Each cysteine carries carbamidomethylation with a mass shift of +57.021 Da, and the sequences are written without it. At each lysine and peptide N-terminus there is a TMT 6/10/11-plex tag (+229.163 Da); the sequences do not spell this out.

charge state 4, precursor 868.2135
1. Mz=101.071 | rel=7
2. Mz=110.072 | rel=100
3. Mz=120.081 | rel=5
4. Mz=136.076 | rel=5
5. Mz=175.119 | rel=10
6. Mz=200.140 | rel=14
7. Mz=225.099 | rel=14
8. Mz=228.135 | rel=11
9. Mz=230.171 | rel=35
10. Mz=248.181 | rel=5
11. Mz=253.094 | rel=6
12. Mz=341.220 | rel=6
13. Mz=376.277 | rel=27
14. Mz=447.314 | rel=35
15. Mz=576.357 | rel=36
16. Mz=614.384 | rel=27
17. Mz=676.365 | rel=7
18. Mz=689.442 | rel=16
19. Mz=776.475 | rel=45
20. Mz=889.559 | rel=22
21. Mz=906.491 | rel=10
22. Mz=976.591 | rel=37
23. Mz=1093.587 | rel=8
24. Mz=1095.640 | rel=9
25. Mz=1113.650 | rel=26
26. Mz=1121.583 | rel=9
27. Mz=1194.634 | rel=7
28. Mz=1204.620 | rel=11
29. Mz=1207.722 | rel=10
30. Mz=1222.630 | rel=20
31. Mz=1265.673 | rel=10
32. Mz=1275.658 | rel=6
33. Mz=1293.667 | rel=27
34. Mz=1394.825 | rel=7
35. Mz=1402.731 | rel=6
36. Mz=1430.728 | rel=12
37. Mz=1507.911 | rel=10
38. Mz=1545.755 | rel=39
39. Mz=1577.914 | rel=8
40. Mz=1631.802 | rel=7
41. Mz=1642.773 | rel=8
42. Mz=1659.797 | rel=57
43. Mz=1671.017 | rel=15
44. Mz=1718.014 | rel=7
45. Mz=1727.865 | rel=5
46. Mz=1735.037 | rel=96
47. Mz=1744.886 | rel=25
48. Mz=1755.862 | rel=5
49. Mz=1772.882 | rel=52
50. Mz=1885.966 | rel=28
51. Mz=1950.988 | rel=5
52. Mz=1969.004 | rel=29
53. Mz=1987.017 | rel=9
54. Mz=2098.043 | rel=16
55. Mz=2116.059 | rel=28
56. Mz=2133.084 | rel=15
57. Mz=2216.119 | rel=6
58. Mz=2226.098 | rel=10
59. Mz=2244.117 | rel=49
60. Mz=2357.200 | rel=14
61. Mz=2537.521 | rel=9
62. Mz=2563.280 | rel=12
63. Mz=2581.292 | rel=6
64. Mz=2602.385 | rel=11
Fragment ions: 376.277 y1 +K, 447.314 y2 +A, 576.357 y3 +E, 689.442 y4 +I, 776.475 y5 +S, 889.559 y6 +L, 976.591 y7 +S, 1113.650 y8 +H, 614.384 b3 +RLD, 906.491 b5 +YE, 1121.583 b7 +SQ, 1222.630 b8 +T, 1293.667 b9 +A, 1430.728 b10 +H, 1545.755 b11 +D, 1659.797 b12 +N, 1772.882 b13 +L, 1885.966 b14 +L, 1987.017 b15 +T, 2116.059 b16 +E, 2244.117 b17 +Q, 2357.200 b18 +I, 2581.292 b20 +HS, 1095.640 y8-H2O, 1204.620 b8-H2O, 1275.658 b9-H2O, 1642.773 b12-NH3, 1755.862 b13-NH3, 1969.004 b15-H2O, 2098.043 b16-H2O, 2226.098 b17-H2O, 2563.280 b20-H2O, 1093.587 a7, 1194.634 a8, 1265.673 a9, 1402.731 a10, 1631.802 a12, 1744.886 a13, 2216.119 a17, 200.140 internal NL-CO, 225.099 internal HS, 228.135 internal NL, 253.094 internal HD, 341.220 internal NLL, 101.071 imm. Q, 110.072 imm. H, 136.076 imm. Y, 230.171 whole tag
Candidate sequences:
* RLDYESQTAHDNLLTEQIHSLSIEAK (99%)
Calculated mass: 3468.8255 Da; Matched intensity: 82%; Bonds covered: 21 of 25; From protein: Golgin subfamily B member 1 (GOLGB1, Q14789); Location: 781-806; Measured neutral mass: 3468.825 Da; Residues the ladder does not order: R1-D3, Y4-E5, S6-Q7

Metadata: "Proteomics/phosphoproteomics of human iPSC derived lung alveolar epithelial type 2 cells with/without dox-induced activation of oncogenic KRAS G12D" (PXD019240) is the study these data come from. Material from Homo sapiens was analysed. Experimental condition: strain: iPSC line with NKX2-1 GFP and SFTPC tdTomato reporters; material: iPSC-derived alveolar epithelial type 2 cells; genotype: doxycycline-inducible KRAS G12D in AAVS1; extract: whole proteome; tmt mix: doxycycline vs vehicle. Protease: trypsin. Instrument of acquisition: Q Exactive HF-X. These are deconvoluted peaks, so an ion of higher charge, the precursor included, can appear at its 1+ m/z.